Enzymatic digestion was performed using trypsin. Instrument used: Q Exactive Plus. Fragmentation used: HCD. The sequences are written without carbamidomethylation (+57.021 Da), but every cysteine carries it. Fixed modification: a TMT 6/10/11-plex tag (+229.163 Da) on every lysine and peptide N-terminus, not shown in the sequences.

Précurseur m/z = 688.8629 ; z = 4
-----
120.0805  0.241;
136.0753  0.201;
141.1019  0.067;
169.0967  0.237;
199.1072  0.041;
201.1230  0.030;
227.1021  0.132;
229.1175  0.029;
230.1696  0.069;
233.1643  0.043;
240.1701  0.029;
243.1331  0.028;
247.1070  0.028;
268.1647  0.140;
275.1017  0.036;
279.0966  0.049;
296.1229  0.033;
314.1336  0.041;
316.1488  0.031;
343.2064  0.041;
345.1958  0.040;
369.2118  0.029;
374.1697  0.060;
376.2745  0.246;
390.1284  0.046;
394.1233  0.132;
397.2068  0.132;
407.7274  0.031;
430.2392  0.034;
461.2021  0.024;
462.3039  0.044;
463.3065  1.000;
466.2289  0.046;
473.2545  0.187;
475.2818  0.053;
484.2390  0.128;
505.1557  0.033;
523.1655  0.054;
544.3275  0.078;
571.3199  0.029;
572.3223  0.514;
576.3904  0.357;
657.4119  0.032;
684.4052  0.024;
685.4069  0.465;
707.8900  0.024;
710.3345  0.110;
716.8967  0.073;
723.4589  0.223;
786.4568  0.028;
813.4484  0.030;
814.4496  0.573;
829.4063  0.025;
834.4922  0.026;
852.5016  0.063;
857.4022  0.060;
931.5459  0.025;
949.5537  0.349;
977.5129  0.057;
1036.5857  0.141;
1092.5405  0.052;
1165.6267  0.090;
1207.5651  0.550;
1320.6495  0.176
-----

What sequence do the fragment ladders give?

The precursor m/z of 688.8629 at charge 4+ translates to a neutral mass of 2751.422 Da.

y series, C-terminal residue first, counted from water plus a proton (19.018):
y1 376.2745: +357.2567 = K(+229.16)
y2 463.3065: +87.0320 = S
y3 576.3904: +113.0839 = L/I
y4 723.4589: +147.0685 = F
y5 852.5016: +129.0427 = E
y6 949.5537: +97.0521 = P
y7 1036.5857: +87.0320 = S
y8 1165.6267: +129.0410 = E
End of the y ladder to MH+: 1586.80 = an unresolved gap

From a start of one proton (1.007), the b ions read from the N-terminal end:
b1 345.1958: +344.1885 = D with the terminal +229.16
b2 473.2545: +128.0587 = Q
b3 572.3223: +99.0678 = V
b4 685.4069: +113.0846 = L/I
b5 814.4496: +129.0427 = E
b6 977.5129: +163.0633 = Y
b7 1092.5405: +115.0276 = D
b8 1207.5651: +115.0246 = D
b9 1320.6495: +113.0844 = L/I

Joining the ladders at b 1320.6495 and y 1165.6267: 267.16 = an unresolved gap

These steps get as far as DQVLEYDDL[gap 267.16]ESPEFLSK, leaving the gaps open. L stands for leucine or isoleucine, which have the same mass.

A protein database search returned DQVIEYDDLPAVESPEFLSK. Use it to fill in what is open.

- PAV: calculated 267.158, observed 267.16
Its calculated mass is 2751.426 Da, and the precursor gives 2751.422.

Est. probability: 0.99
Peaks accounted for: 376.2745: y1, 463.3065: y2, 576.3904: y3, 723.4589: y4, 852.5016: y5, 949.5537: y6, 475.2818: y6^2, 1036.5857: y7, 1165.6267: y8, 716.8967: y11^2, 345.1958: b1, 473.2545: b2, 572.3223: b3, 685.4069: b4, 814.4496: b5, 977.5129: b6, 1092.5405: b7, 1207.5651: b8, 1320.6495: b9, 834.4922: y5-18, 931.5459: y6-18, 707.8900: y11-18^2, 544.3275: a3, 657.4119: a4, 786.4568: a5, 141.1019: internal PA-28, 169.0967: internal PA, 199.1072: internal PE-28, 201.1230: internal LS, 227.1021: internal PE, 229.1175: internal DL, 243.1331: internal IE, 268.1647: internal PAV, 279.0966: internal YD, 296.1229: internal ESP-18, 314.1336: internal ESP, 316.1488: internal VES, 374.1697: internal PEF, 394.1233: internal YDD, 397.2068: internal DLPA, 461.2021: internal SPEF, 484.2390: internal PAVES, 523.1655: internal EYDD, 120.0805: Imm-F, 136.0753: Imm-Y, 230.1696: tag ion